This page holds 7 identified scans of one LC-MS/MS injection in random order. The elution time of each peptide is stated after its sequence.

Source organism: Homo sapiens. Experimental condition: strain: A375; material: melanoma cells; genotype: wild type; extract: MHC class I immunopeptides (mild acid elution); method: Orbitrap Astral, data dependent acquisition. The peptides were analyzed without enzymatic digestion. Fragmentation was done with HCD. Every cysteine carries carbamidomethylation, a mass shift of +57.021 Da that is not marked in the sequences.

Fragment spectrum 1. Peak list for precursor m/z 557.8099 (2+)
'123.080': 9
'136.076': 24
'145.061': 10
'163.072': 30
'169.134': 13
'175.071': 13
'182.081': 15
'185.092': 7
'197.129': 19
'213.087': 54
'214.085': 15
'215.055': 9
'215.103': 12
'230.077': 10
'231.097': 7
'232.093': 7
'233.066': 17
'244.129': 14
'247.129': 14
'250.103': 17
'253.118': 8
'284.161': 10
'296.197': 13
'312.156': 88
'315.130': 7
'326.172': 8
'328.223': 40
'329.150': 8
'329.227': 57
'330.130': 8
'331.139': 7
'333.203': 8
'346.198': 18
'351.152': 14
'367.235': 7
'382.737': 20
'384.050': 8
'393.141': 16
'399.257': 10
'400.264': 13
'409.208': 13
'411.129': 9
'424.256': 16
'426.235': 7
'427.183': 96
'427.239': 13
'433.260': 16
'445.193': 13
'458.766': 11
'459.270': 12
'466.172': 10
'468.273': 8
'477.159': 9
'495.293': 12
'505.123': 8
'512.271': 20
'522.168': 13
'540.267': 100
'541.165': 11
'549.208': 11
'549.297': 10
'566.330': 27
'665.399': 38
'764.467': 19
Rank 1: PVVAAGAVVTSSG 99%
Ions assigned: y2-H2O (145.06), y2 (163.07), a2 (169.13), b2 (197.13), y3-H2O (232.09), y3 (250.10), b3 (296.20), y4 (351.15), b4 (367.24), b6 (495.29), b7 (566.33), b8 (665.40), b9 (764.47)
RT: 16.1 min

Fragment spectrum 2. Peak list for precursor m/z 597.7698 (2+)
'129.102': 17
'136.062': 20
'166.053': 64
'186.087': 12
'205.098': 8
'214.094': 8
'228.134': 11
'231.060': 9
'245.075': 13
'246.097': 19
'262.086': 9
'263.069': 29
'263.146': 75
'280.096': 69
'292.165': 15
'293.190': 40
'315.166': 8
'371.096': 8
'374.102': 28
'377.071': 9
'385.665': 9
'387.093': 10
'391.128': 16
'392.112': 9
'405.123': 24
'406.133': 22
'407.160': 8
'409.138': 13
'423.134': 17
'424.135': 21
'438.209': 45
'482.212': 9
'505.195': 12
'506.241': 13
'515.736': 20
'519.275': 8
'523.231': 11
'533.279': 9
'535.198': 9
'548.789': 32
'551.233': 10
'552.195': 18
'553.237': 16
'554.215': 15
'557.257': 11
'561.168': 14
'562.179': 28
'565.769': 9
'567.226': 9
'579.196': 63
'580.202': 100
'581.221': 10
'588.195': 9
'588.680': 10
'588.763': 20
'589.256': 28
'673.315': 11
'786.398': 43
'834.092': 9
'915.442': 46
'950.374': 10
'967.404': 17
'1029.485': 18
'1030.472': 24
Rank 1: GGLSKDDIENM[Oxidation] 99%
Ions assigned: y1 (166.05), b3 (228.13), y2-H2O (262.09), y2-NH3 (263.07), y2 (280.10), b4 (315.17), y3-H2O (391.13), y3-NH3 (392.11), y3 (409.14), y4-NH3 (505.20), b10-H2O^2 (506.24), precursor-CH4SO^2 (565.77), precursor-H2O^2 (588.76), precursor-NH3^2 (589.26), b7 (673.32), b8 (786.40), b9 (915.44), y8-NH3 (950.37), y8 (967.40), b10 (1029.49)
RT: 9.8 min

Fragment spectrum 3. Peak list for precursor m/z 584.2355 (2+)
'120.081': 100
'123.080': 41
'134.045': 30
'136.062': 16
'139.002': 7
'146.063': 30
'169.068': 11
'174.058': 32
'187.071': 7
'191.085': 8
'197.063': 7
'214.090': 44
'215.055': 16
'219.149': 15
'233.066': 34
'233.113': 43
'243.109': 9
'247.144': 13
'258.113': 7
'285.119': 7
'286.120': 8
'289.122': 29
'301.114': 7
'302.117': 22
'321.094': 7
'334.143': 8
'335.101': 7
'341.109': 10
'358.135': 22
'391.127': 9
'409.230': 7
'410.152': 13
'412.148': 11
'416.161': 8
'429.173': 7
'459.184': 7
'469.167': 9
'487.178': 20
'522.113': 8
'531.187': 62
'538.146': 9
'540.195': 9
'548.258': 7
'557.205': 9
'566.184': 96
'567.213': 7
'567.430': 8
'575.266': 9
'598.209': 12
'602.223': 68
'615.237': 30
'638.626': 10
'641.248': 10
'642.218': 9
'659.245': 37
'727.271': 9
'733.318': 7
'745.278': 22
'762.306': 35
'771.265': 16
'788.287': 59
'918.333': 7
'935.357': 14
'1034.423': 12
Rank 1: [Acetyl]-MQNDAGEFVD 99%
Ions assigned: imm F (120.08), y1 (134.05), a1 (146.06), b1 (174.06), DA internal (187.07), FV-CO internal (219.15), y2 (233.11), QN internal (243.11), FV internal (247.14), NDA internal (301.11), b2 (302.12), QND internal (358.14), b3 (416.16), QNDA internal (429.17), b4 (531.19), b5 (602.22), b6-NH3 (642.22), b6 (659.25), b7-NH3 (771.27), b7 (788.29), b8-NH3 (918.33), b8 (935.36), b9 (1034.42)
RT: 22.9 min

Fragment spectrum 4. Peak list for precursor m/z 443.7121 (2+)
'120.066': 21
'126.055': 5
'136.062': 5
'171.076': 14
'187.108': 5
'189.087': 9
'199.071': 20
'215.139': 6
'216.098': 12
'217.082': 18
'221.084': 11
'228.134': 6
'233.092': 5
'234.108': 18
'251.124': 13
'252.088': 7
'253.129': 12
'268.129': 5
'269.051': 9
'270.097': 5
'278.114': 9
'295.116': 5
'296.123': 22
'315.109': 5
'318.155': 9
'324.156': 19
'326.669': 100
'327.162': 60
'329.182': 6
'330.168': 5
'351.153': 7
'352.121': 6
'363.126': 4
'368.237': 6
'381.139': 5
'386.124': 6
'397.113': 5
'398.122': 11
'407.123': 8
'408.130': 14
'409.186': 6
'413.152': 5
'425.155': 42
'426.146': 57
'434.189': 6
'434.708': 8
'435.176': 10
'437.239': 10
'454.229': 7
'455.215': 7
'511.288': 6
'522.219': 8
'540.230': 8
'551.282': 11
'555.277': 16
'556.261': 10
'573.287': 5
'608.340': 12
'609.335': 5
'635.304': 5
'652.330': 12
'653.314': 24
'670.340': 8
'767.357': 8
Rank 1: ESPPEINT 99%
Ions assigned: y1 (120.07), a2 (189.09), b2-H2O (199.07), y2-H2O (216.10), b2 (217.08), y2 (234.11), b3-H2O (296.12), PPE internal (324.16), y3-H2O (329.18), y3-NH3 (330.17), precursor-H2O^2 (434.71), PPEI internal (437.24), PEIN internal (454.23), b5-H2O (522.22), b5 (540.23), PPEIN internal (551.28), y5-H2O (555.28), y5-NH3 (556.26), y5 (573.29), b6-H2O (635.30), y6-H2O (652.33), b6 (653.31), y6 (670.34), b7 (767.36)
RT: 11.9 min

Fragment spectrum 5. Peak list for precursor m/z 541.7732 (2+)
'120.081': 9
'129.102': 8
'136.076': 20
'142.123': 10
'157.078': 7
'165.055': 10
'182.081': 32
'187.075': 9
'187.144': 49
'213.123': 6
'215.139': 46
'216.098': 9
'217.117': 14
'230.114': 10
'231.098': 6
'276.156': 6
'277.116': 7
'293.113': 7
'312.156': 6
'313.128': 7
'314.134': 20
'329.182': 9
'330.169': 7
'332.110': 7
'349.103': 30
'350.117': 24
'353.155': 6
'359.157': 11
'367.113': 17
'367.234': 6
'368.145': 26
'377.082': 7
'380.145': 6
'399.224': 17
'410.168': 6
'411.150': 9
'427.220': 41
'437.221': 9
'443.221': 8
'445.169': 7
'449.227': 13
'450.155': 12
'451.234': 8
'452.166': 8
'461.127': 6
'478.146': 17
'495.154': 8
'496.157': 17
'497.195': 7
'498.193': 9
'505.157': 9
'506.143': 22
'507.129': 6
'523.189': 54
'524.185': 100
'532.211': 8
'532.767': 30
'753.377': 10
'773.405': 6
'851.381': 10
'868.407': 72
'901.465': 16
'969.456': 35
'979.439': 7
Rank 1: LTDDKLSQY 99%
Ions assigned: imm Y (136.08), y1 (182.08), a2 (187.14), b2 (215.14), y2-NH3 (293.11), b3-H2O (312.16), LSQ internal (329.18), b3 (330.17), TDD internal (332.11), DDK internal (359.16), y3-NH3 (380.15), b8^2 (451.23), precursor-H2O^2 (532.77), y6 (753.38), b7 (773.41), y7-NH3 (851.38), y7 (868.41), b8 (901.47), y8 (969.46)
RT: 12.3 min

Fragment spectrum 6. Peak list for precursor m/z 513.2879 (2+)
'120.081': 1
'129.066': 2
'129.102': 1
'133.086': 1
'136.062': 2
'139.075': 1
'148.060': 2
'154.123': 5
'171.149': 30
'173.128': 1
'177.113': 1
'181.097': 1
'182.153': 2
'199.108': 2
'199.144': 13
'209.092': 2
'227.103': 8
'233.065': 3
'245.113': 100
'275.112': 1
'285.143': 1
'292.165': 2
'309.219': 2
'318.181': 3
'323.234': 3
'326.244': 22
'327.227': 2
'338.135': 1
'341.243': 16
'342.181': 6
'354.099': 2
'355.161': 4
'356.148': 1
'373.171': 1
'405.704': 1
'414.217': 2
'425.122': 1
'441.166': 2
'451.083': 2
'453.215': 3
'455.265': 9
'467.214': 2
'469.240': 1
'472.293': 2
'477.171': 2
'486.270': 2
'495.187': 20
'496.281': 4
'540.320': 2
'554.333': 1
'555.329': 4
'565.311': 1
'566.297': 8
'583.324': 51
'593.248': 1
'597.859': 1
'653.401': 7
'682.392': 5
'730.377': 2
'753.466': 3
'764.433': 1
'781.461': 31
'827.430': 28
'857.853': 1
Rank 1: VVPPFLQPE 99%
Ions assigned: imm F (120.08), y1 (148.06), a2 (171.15), b2 (199.14), y2-H2O (227.10), y2 (245.11), PPF internal (342.18), y3-H2O (355.16), y3-NH3 (356.15), y3 (373.17), PPFL internal (455.27), PFLQ internal (486.27), b5 (540.32), PPFLQ internal (583.32), b6 (653.40), y6 (730.38), a7 (753.47), b7-NH3 (764.43), b7 (781.46), y7 (827.43)
RT: 32.4 min

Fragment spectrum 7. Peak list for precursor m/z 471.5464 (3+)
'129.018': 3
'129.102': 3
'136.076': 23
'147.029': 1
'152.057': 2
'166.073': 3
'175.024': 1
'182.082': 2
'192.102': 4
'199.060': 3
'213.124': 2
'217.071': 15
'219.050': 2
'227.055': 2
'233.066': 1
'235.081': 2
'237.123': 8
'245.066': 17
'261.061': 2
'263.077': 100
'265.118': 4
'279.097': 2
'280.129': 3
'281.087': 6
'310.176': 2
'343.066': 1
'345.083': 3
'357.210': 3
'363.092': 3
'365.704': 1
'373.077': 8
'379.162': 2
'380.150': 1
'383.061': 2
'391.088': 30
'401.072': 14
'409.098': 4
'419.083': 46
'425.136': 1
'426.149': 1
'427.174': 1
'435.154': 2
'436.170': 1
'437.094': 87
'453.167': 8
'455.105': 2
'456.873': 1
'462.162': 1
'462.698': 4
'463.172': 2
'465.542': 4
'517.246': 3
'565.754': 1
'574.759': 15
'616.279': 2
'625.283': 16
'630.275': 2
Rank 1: YTDSSYEEKKY 99%
Ions assigned: imm Y (136.08), y1 (182.08), a2 (237.12), b2 (265.12), y2 (310.18), precursor-H2O^3 (465.54), y8^2 (517.25), y9-H2O^2 (565.75), y9^2 (574.76), b10^2 (616.28), y10^2 (625.28)
RT: 8.5 min